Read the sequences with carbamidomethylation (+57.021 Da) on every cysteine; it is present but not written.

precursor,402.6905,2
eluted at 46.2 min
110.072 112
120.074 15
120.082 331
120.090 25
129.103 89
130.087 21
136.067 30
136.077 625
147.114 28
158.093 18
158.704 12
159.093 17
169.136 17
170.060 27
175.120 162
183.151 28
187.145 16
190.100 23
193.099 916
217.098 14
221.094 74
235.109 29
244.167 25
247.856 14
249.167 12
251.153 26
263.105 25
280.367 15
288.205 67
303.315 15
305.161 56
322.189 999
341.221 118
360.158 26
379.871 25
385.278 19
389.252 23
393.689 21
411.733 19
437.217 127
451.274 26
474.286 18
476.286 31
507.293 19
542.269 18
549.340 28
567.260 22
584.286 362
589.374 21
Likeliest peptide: GYFDFR, probability 0.90
PTMs: none
Molecular formula: C39H49N9O10
Theoretical neutral mass: 803.3602 Da
Mass error: +7.7 ppm
Cleavages seen: 4 of 5
Measured neutral mass: 803.366 Da
Residues whose order the peaks leave open: G1-Y2
Marked peaks: 120.082 [imm F] | 136.077 [imm Y] | 158.093 [y1-NH3] | 175.120 [y1] | 193.099 [a2] | 221.094 [b2] | 235.109 [int FD-CO] | 263.105 [int FD] | 305.161 [y2-NH3] | 322.189 [y2] | 393.689 [precursor-H2O^2+] | 437.217 [y3] | 567.260 [y4-NH3] | 584.286 [y4]

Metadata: The sample is from Homo sapiens. Digestion of the proteins employed trypsin. Tandem mass spectra were obtained by HCD.